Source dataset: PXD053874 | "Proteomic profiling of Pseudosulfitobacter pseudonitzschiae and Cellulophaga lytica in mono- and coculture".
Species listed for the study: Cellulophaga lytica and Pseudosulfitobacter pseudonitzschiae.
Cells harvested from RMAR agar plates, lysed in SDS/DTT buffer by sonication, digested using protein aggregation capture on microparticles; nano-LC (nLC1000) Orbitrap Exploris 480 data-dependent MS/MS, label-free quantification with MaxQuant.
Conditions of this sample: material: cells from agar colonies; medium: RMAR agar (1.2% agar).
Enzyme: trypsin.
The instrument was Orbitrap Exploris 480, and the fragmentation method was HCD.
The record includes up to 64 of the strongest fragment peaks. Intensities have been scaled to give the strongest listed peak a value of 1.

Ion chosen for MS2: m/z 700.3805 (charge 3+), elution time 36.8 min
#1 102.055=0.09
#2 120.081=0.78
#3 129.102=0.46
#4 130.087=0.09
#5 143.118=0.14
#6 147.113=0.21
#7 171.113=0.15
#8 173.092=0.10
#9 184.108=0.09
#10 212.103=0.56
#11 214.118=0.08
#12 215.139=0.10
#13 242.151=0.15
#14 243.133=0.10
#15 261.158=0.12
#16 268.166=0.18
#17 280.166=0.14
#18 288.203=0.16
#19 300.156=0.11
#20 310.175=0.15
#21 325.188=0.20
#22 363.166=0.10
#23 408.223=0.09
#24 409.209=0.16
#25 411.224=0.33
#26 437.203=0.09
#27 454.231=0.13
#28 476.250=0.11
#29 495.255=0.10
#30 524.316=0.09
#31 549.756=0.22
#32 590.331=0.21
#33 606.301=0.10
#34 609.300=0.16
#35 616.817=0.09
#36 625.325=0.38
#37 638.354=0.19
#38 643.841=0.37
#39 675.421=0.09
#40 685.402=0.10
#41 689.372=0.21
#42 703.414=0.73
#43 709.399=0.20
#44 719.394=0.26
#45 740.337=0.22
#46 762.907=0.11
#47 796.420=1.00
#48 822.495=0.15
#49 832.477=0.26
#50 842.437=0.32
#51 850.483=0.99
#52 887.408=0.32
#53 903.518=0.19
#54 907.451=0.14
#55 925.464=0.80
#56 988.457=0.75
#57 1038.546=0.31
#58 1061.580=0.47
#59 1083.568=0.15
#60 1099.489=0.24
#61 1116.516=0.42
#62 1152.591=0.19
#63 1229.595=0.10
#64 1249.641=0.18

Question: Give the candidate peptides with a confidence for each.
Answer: KVNTFIFPNLESANITYK - very strong, 99%

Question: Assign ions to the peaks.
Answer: {"y7": 796.42, "b7": 850.48, "y8": 925.46, "immonium F": 120.08, "b6": 703.41, "PN internal": 212.10, "b9": 1061.58, "y1-H2O": 129.10, "y11++": 625.33, "b11-NH3++": 643.84, "y3": 411.22, "y9": 1038.55, "b7-H2O": 832.48, "b5": 590.33, "y1": 147.11, "b3-NH3": 325.19, "y10": 1152.59, "y5": 638.35, "y11": 1249.64, "y2": 310.18, "y8-H2O": 907.45, "y8-H2O++": 454.23, "NTFI internal": 476.25, "IT internal": 215.14, "b6-H2O": 685.40, "LE internal": 243.13, "NTF internal": 363.17, "y11-NH3++": 616.82, "a6": 675.42, "immonium E": 102.06, "PN-CO internal": 184.11, "y1-NH3": 130.09, "VN internal": 214.12}

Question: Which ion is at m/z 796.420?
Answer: m/z 796.420 is assigned as y7, that is, the last 7 residues (SANITYK), charge 1+.

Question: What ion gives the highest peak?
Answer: Assignment for m/z 796.420: y7, i.e. the last 7 residues (SANITYK), charge 1+.